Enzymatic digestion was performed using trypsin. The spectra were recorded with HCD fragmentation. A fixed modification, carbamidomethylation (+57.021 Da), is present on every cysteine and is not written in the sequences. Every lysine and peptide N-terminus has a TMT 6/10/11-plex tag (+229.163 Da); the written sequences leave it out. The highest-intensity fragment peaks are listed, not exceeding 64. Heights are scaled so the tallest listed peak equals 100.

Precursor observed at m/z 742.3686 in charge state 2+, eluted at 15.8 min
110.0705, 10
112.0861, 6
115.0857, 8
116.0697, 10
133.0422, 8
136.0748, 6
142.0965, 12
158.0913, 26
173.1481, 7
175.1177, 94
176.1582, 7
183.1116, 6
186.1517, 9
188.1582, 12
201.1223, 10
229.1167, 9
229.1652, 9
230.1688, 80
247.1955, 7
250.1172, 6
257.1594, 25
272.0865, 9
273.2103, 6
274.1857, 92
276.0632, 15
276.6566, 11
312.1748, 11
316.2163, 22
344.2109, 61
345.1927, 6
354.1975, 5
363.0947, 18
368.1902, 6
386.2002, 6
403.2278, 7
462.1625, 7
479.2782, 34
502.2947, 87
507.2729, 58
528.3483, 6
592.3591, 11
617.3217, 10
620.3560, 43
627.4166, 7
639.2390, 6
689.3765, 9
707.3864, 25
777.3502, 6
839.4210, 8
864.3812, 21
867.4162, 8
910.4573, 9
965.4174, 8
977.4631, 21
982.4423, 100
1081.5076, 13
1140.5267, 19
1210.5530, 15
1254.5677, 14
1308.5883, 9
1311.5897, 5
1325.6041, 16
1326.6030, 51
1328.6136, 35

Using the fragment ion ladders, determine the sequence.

The uncharged mass of the precursor at m/z 742.3686 (2+) is 1482.723 Da.

y-ion ladder, read starting at the C-terminus, from H2O plus a proton (19.018):
y1 175.1177: +156.0999 = R
y2 274.1857: +99.0680 = V
y3 403.2278: +129.0421 = E
y4 502.2947: +99.0669 = V
y5 617.3217: +115.0270 = D
y6 777.3502: +160.0285 = C(+57.02)
y7 864.3812: +87.0310 = S
y8 977.4631: +113.0819 = L/I
y9 1140.5267: +163.0636 = Y
MH+ - last y ion: 343.20 = N with the terminal +229.16

b ions: N-terminus first, starting mass one proton (1.007):
b1 344.2109: +343.2036 = N with the terminal +229.16
b2 507.2729: +163.0620 = Y
b3 620.3560: +113.0831 = L/I
b4 707.3864: +87.0304 = S
b5 867.4162: +160.0298 = C(+57.02)
b6 982.4423: +115.0261 = D
b7 1081.5076: +99.0653 = V
b8 1210.5530: +129.0454 = E
Remaining mass between the last b ion and MH+ - H2O: 255.17 = a gap, perhaps R + V

The peptide comes out as NYLSCDVEVR, calculated mass 1482.734 Da. The ladders do not distinguish L from I.

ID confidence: 99%
Ions assigned:
112.0861 → immonium R-NH3
133.0422 → immonium C(cam)
136.0748 → immonium Y
158.0913 → y1-NH3
175.1177 → y1
183.1116 → int. LS-H2O
201.1223 → int. LS
229.1167 → int. VE
230.1688 → cleaved tag
257.1594 → y2-NH3
274.1857 → y2
276.0632 → int. CD
316.2163 → a1
344.2109 → b1
363.0947 → int. SCD
386.2002 → y3-NH3
403.2278 → y3
462.1625 → int. SCDV
479.2782 → a2
502.2947 → y4
507.2729 → b2
592.3591 → a3
617.3217 → y5
620.3560 → b3
689.3765 → b4-H2O
707.3864 → b4
777.3502 → y6
839.4210 → a5
864.3812 → y7
867.4162 → b5
965.4174 → b6-NH3
977.4631 → y8
982.4423 → b6
1081.5076 → b7
1140.5267 → y9
1210.5530 → b8